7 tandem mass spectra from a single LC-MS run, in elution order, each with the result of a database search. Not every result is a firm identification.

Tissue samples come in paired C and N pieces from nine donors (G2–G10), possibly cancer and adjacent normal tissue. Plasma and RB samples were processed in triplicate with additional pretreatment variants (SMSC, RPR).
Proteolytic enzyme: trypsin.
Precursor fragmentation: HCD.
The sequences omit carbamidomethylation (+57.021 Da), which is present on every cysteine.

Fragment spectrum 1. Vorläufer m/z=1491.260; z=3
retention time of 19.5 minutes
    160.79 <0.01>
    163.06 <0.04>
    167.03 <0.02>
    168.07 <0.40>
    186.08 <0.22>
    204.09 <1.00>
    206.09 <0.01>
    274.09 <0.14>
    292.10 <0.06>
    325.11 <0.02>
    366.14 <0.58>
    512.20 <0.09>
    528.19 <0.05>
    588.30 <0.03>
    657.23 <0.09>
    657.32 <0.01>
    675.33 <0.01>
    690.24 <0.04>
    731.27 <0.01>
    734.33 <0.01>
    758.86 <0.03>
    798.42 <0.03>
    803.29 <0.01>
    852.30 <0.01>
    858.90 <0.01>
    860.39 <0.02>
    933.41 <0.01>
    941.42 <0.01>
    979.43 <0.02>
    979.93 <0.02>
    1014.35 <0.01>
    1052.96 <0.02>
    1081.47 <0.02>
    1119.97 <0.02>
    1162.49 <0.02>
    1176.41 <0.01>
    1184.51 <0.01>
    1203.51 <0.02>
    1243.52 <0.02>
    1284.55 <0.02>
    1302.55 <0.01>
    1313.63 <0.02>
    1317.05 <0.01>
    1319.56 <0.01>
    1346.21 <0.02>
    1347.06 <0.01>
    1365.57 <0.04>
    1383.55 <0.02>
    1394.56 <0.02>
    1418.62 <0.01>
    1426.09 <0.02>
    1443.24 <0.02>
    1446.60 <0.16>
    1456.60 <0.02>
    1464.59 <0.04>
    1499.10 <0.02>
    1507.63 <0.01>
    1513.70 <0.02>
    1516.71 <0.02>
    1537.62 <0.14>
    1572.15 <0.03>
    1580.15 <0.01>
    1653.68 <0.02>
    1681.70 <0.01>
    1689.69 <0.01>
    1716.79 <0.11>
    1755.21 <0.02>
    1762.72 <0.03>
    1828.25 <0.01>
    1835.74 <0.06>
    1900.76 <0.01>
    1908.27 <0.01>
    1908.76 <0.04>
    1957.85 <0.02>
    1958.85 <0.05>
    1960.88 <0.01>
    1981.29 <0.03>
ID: ENGTDTVQEEEESPAEGSK with an N-glycan of about 2434 Da, composition not settled, taking the precursor as the M+2 isotope peak, very likely, 90%
Annotation: 168.07 = ox HexNAc-2H2O | 186.08 = ox HexNAc-H2O | 204.09 = ox HexNAc | 274.09 = ox NeuAc-H2O | 292.10 = ox NeuAc | 366.14 = ox HexHexNAc | 512.20 = ox HexHexNAcFuc | 528.19 = ox Hex2HexNAc | 588.30 = y6 | 657.23 = ox HexHexNAcNeuAc | 657.32 = y7-H2O | 675.33 = y7 | 933.41 = y9 | 1119.97 = Y1^2 | 1319.56 = y12 | 1383.55 = Y4^2 | 1418.62 = y13 | 1464.59 = Y5^2

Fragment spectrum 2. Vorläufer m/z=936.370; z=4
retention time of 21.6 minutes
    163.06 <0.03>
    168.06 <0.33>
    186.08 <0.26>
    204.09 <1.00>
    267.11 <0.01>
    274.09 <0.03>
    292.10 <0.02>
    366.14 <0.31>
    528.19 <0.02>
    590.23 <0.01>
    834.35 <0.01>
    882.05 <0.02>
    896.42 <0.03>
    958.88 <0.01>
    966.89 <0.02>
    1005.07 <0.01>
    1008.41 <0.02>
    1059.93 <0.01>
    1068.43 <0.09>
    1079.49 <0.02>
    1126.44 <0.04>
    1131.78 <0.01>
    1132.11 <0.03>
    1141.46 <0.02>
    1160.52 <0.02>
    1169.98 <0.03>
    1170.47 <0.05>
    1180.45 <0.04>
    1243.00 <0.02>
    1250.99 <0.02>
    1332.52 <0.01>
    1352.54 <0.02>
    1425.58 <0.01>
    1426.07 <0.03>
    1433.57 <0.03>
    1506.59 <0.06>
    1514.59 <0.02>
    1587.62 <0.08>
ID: HEEGHMLNCTCFGQGR carrying about 1810 Da of N-glycan of unsettled composition, very likely, 90%
Annotation: 168.06 = ox HexNAc-2H2O | 186.08 = ox HexNAc-H2O | 204.09 = ox HexNAc | 267.11 = b2 | 366.14 = ox HexHexNAc | 528.19 = ox Hex2HexNAc | 590.23 = b5 | 834.35 = b7 | 966.89 = Y0^2 | 1068.43 = Y1^2 | 1141.46 = Y1+Fuc^2 | 1169.98 = Y2^2 | 1170.47 = Y2^2 M+1 | 1243.00 = Y2+Fuc^2 | 1250.99 = Y3^2

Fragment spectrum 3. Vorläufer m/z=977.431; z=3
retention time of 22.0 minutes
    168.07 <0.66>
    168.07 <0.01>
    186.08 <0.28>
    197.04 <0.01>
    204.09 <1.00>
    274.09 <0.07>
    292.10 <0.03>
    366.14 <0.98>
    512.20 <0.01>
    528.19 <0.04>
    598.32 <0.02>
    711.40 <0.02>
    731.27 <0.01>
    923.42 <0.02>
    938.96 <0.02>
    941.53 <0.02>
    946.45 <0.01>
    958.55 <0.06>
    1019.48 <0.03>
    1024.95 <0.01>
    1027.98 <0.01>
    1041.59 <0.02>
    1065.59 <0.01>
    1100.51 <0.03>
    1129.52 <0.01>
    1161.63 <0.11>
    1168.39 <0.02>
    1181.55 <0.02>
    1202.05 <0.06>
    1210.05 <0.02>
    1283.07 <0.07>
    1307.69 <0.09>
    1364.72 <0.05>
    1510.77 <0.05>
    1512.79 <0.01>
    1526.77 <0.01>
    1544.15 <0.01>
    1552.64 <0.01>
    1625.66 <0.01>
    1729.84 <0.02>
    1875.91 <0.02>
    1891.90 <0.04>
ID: TPLTANITK with an N-glycan of about 1972 Da, composition not settled, very likely, 90%
Annotation: 168.07 = ox HexNAc-2H2O | 186.08 = ox HexNAc-H2O | 204.09 = ox HexNAc | 366.14 = ox HexHexNAc | 512.20 = ox HexHexNAcFuc | 528.19 = ox Hex2HexNAc | 598.32 = b6 | 711.40 = b7 | 958.55 = Y0 | 1161.63 = Y1 | 1307.69 = Y1+Fuc | 1364.72 = Y2 | 1510.77 = Y2+Fuc | 1526.77 = Y3

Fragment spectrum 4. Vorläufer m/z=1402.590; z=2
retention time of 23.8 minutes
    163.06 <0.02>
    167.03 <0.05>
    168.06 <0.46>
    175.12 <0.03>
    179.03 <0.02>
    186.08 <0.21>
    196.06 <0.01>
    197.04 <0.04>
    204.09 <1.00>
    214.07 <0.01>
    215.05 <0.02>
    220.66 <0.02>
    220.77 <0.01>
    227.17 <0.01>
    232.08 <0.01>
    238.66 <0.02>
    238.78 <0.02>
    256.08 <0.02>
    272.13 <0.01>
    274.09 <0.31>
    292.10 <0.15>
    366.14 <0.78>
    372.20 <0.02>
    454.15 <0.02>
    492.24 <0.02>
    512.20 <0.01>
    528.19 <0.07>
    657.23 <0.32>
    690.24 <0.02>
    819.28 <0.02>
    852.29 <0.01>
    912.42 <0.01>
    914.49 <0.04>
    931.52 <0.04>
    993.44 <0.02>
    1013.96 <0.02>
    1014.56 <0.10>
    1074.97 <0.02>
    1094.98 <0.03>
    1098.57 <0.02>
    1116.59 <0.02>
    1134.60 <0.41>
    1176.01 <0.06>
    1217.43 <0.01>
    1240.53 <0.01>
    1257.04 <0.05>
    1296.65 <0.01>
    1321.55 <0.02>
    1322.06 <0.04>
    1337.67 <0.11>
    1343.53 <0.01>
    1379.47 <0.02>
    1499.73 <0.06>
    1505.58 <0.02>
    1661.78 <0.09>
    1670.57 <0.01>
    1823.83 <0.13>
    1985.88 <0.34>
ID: LLLSTDNR with an N-glycan of about 1873 Da, composition not settled, very likely, 90%
Annotation: 168.06 = ox HexNAc-2H2O | 175.12 = y1 | 186.08 = ox HexNAc-H2O | 204.09 = ox HexNAc | 227.17 = b2 | 272.13 = y2-NH3 | 274.09 = ox NeuAc-H2O | 292.10 = ox NeuAc | 366.14 = ox HexHexNAc | 528.19 = ox Hex2HexNAc | 657.23 = ox HexHexNAcNeuAc | 912.42 = Y5^2 | 931.52 = Y0 | 1134.60 = Y1 | 1337.67 = Y2 | 1499.73 = Y3 | 1661.78 = Y4 | 1823.83 = Y5

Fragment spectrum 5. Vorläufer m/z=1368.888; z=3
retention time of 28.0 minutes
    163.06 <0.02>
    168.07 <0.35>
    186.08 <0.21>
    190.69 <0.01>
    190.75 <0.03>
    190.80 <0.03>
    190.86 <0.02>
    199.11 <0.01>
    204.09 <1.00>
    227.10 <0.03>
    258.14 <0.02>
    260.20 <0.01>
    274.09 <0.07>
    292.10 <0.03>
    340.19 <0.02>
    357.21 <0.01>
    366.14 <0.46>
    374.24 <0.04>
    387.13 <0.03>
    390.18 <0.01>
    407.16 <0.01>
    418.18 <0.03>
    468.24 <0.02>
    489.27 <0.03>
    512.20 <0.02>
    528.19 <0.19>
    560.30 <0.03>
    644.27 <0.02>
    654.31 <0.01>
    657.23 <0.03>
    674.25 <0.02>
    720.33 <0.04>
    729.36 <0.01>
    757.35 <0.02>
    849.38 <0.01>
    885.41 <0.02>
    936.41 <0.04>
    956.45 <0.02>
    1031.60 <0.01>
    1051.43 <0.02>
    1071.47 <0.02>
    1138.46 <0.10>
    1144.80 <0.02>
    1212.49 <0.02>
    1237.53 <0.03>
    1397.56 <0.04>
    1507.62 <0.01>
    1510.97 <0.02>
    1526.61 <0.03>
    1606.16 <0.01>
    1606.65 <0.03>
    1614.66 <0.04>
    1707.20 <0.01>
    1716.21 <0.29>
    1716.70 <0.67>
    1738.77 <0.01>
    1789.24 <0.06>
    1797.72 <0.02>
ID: TGVCPELQADQNCTQECVSDSECADNLK carrying about 876 Da of N-glycan of unsettled composition, very likely, 90%
Annotation: 168.07 = ox HexNAc-2H2O | 186.08 = ox HexNAc-H2O | 199.11 = int. PE-CO | 204.09 = ox HexNAc | 227.10 = int. PE | 258.14 = b3 | 260.20 = y2 | 340.19 = int. PEL | 357.21 = y3-NH3 | 366.14 = ox HexHexNAc | 374.24 = y3 | 387.13 = int. CPE | 390.18 = a4 | 418.18 = b4 | 468.24 = int. PELQ | 489.27 = y4 | 512.20 = ox HexHexNAcFuc | 528.19 = ox Hex2HexNAc | 560.30 = y5 | 644.27 = b6 | 654.31 = int. PELQAD | 720.33 = y6 | 729.36 = a7 | 757.35 = b7 | 849.38 = y7 | 885.41 = b8 | 936.41 = y8 | 956.45 = b9 | 1051.43 = y9 | 1071.47 = b10 | 1138.46 = y10 | 1237.53 = y11 | 1397.56 = y12 | 1526.61 = y13 | 1614.66 = Y0^2 | 1716.21 = Y1^2 | 1716.70 = Y1^2 M+1 | 1789.24 = Y1+Fuc^2

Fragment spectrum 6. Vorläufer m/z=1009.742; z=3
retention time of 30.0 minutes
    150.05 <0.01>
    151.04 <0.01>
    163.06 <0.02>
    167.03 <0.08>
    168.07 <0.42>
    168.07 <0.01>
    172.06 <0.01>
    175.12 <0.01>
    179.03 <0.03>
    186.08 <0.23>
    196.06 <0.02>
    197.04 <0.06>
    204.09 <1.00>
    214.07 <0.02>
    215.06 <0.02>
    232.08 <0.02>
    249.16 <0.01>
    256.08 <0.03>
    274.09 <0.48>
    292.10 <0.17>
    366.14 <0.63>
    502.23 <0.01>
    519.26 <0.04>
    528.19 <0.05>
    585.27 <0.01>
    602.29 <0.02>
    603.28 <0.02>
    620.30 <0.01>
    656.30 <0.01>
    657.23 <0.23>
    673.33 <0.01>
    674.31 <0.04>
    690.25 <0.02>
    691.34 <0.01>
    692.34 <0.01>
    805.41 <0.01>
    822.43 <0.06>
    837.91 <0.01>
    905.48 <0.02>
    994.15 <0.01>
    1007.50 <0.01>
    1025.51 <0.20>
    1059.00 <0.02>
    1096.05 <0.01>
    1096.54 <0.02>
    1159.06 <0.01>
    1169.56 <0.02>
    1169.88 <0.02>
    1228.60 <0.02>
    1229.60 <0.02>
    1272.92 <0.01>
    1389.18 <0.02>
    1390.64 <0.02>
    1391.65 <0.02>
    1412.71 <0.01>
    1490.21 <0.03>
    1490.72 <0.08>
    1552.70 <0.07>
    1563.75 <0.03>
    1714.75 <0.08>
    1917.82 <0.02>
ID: unassigned

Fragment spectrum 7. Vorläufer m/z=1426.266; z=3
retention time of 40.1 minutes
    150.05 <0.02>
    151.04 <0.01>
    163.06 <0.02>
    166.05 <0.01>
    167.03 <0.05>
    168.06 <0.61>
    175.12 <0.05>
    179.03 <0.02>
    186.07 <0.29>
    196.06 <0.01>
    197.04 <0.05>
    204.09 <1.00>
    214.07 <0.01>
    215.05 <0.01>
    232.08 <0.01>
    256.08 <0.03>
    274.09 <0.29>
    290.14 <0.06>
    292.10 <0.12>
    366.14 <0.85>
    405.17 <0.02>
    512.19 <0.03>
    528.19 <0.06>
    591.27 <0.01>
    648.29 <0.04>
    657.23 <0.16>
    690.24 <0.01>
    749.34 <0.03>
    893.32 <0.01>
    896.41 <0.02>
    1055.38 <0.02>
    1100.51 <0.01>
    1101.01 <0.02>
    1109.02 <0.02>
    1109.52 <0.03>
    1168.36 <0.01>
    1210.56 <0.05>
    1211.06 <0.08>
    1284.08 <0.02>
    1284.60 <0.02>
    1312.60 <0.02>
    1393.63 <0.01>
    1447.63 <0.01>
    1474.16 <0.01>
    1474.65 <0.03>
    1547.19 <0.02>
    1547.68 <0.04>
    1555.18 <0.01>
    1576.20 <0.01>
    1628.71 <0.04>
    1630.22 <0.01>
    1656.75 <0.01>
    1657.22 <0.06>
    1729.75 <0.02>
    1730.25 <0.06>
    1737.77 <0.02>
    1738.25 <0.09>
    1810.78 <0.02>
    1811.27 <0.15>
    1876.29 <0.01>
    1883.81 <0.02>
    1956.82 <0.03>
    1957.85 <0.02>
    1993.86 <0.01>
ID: SLGSGGSVSQLFSN[+2059.7349]FTGSVDDR, very likely, 90%
Annotation: 168.06 = ox HexNAc-2H2O | 175.12 = y1 | 186.07 = ox HexNAc-H2O | 204.09 = ox HexNAc | 274.09 = ox NeuAc-H2O | 290.14 = y2 | 292.10 = ox NeuAc | 366.14 = ox HexHexNAc | 405.17 = y3 | 512.19 = ox HexHexNAcFuc | 528.19 = ox Hex2HexNAc | 591.27 = y5 | 648.29 = y6 | 657.23 = ox HexHexNAcNeuAc | 749.34 = y7 | 896.41 = y8 | 1109.02 = Y0^2 | 1109.52 = Y0^2 M+1 | 1210.56 = Y1^2 | 1211.06 = Y1^2 M+1 | 1474.16 = Y4^2 | 1474.65 = Y4^2 M+1 | 1555.18 = Y5^2